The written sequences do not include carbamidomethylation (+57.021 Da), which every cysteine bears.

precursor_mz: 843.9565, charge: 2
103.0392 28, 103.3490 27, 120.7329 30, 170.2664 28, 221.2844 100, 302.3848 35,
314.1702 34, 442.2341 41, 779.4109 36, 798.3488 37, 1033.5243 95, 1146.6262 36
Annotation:
1033.5243	y9
1146.6262	y10
314.1702	b3
442.2341	b5
Putative peptide: VDVAGVLPAYDEAVLR 0.90
Formula: C76H123N19O24
Calculated mass: 1685.8988 Da
Precursor mass error: -0.2 ppm
Share of listed intensity explained: 39%
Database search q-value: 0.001
Residues the ladder does not order: V1-V3, A4-G5, P8-R16

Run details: The sample was digested using trypsin. Mass spectrometer: Orbitrap Fusion. The peak lists were processed by MaxQuant, which moves fragments of known charge to their 1+ m/z.